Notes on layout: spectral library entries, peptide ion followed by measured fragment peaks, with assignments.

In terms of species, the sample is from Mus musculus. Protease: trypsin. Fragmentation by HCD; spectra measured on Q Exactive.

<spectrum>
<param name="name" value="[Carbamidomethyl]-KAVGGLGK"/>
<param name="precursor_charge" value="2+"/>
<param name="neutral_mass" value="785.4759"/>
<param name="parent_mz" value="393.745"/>
<mz>101.07 102.06 104.05 110.07 115.09 127.09 129.10 130.09 136.08 141.07 141.10 143.08 143.12 146.06 147.11 155.08 155.12 158.09 159.08 169.10 169.13 171.08 175.12 183.11 185.06 185.07 186.12 187.11 200.14 203.07 204.13 212.14 214.12 228.13 231.06 239.15 240.13 246.18 248.16 257.16 261.16 283.03 285.16 299.21 301.19 311.03 317.22 321.02 322.03 335.19 356.23 358.21 362.72 370.24 374.24 385.23 431.26 470.27 530.33 555.28 557.30 586.33 601.37 658.38</mz>
<intensity>100 116 42 249 83 72 999 434 162 43 881 37 251 34 530 77 87 39 72 74 76 36 247 77 250 35 389 71 72 104 394 34 43 44 83 38 137 35 72 80 74 103 77 41 36 36 33 111 135 155 35 33 256 40 65 41 239 71 281 142 32 59 467 31</intensity>
<label>"" "" "" "" "" "" "y1-18" "y1-17" "" "" "" "" "" "" "y1" "" "" "" "" "" "" "" "" "" "" "" "b1" "y2-17" "" "" "y2" "" "int VGG" "int AVG" "" "b2-18" "b2-17" "" "" "b2" "" "" "int AVGG" "y3-18" "y7^2" "" "y3" "" "" "" "b3" "" "" "" "y4" "p-17^2" "y5" "b5" "y6" "" "" "" "y7" ""</label>
</spectrum>
Confidence: 0.85

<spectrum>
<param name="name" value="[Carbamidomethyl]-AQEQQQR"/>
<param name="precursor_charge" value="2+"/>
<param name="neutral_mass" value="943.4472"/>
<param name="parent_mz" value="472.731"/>
<mz>101.07 112.09 115.09 127.09 129.06 129.10 130.09 141.10 143.12 146.09 147.11 158.09 159.08 175.12 183.08 184.11 186.12 188.14 195.08 200.14 210.12 212.10 213.09 218.15 226.12 226.15 228.13 228.17 229.13 240.10 244.16 246.18 254.15 256.16 257.12 261.16 271.17 275.17 286.15 299.17 303.18 326.19 327.20 349.36 374.24 394.21 399.69 414.20 431.23 438.24 439.22 449.77 454.26 455.21 456.26 464.72 542.26 559.29 643.27 670.32 688.33 799.36 800.36 816.39</mz>
<intensity>999 44 29 110 31 473 123 97 80 489 308 168 37 604 67 46 28 33 31 44 31 235 35 114 36 92 42 134 30 79 37 86 97 132 206 170 82 161 127 41 216 30 81 36 33 39 123 48 169 100 29 45 270 107 159 36 106 383 37 85 838 344 75 272</intensity>
<label>"a1" "imm(R-17)" "" "" "b1" "" "" "" "" "" "" "y1-17" "" "y1" "" "" "" "" "" "" "" "" "" "" "" "" "" "" "a2" "b2-17" "" "" "" "" "b2" "" "" "" "y2-17" "" "y2" "" "" "" "" "" "y6-18^2" "y3-17" "y3" "" "" "" "" "" "" "" "y4-17" "y4" "" "y5-18" "y5" "y6-17" "" "y6"</label>
</spectrum>
Confidence: 0.85

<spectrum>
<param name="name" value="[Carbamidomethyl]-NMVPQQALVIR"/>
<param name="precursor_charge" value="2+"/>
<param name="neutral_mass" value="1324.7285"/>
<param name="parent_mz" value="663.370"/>
<mz>101.07 102.06 110.07 120.08 127.05 129.10 130.09 136.08 141.07 143.12 144.08 145.06 147.11 155.08 159.08 159.09 172.07 173.13 175.12 176.11 186.09 187.07 199.18 200.10 201.12 213.09 216.08 221.13 226.12 227.11 229.12 231.11 242.15 249.12 257.13 258.09 260.09 275.12 277.12 286.09 302.15 303.11 345.18 354.18 373.17 385.19 402.18 403.20 425.21 462.79 498.27 516.28 571.39 637.36 685.85 699.45 825.45 827.49 907.53 924.56 936.48 1023.64 1125.53 1370.69</mz>
<intensity>73 28 43 224 63 88 53 92 32 37 62 38 95 35 26 27 78 51 75 87 29 52 31 42 50 31 31 65 50 448 32 57 40 49 51 34 217 332 31 63 42 332 35 44 37 46 38 37 41 48 27 35 27 27 56 42 196 30 28 999 37 141 28 33</intensity>
<label>"imm(Q)" "" "" "" "" "" "" "" "" "" "a1" "" "" "" "" "" "b1" "" "y1" "" "" "" "" "int QA" "" "" "" "" "int PQ" "" "" "" "" "" "int QQ" "" "" "a2" "" "b2-17" "" "b2" "" "int PQQ" "" "" "b3" "" "int PQQA" "y8^2" "" "" "y5" "int PQQALV" "" "y6" "" "" "y8-17" "y8" "" "y9" "" ""</label>
</spectrum>
Confidence: 0.85